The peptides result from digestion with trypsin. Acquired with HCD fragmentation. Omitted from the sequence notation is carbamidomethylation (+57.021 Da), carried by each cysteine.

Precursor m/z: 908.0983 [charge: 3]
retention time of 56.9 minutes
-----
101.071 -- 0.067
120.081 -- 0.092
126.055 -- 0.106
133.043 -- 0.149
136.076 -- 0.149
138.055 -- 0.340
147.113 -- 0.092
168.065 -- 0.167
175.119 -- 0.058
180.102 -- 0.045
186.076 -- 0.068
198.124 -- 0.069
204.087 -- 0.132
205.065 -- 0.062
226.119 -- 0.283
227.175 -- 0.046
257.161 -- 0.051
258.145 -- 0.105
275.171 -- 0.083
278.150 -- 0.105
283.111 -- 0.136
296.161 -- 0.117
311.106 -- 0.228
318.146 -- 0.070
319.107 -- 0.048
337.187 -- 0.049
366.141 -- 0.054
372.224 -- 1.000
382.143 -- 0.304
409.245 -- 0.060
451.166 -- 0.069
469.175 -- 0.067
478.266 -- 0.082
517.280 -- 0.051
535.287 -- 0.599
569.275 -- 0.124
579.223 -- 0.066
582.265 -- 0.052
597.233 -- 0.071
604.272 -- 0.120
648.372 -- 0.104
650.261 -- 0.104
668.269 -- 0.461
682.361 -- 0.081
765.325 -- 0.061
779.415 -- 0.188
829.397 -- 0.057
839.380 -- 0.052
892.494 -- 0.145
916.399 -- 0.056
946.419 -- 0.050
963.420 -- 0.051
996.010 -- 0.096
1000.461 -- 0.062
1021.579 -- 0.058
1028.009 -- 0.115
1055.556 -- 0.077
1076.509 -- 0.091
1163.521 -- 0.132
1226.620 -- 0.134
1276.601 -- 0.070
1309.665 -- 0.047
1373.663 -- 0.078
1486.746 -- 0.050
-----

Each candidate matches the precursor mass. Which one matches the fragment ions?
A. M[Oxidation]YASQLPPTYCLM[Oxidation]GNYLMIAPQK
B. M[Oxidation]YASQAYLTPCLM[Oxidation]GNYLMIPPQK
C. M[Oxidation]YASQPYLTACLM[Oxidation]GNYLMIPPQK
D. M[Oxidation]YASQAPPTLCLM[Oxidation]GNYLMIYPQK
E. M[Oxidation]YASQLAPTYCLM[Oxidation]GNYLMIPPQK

Answer: D
b and y ions that find a matching peak: 7 for A, 9 for B, 7 for C, 20 for D and 7 for E.

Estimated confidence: firm, 99%
Ion assignments: y_1 at 147.113, y_2 at 275.171, y_3 at 372.224, y_4 at 535.287, y_5 at 648.372, y_6 at 779.415, y_7 at 892.494, y_8 at 1055.556, y_10 at 1226.620, y_11 at 1373.663, y_12 at 1486.746, y_17++ at 1028.009, b_2 at 311.106, b_3 at 382.143, b_4 at 469.175, b_5 at 597.233, b_6 at 668.269, b_7 at 765.325, b_9 at 963.420, b_10 at 1076.509, y_2-H2O at 257.161, y_2-NH3 at 258.145, y_4-H2O at 517.280, y_11-CH4SO at 1309.665, y_17-CH4SO++ at 996.010, b_3-CH4SO at 318.146, b_4-H2O at 451.166, b_5-H2O at 579.223, b_6-CH4SO at 604.272, b_6-H2O at 650.261, a_2 at 283.111, internal PQ-CO at 198.124, internal M[Oxidation]G at 205.065, internal PQ at 226.119, internal PPT-H2O at 278.150, internal PPT at 296.161, internal M[Oxidation]GN at 319.107, internal PPTL at 409.245, internal PPTLC at 569.275, internal PPTLCL at 682.361, Q immonium at 101.071, C(cam) immonium at 133.043, Y immonium at 136.076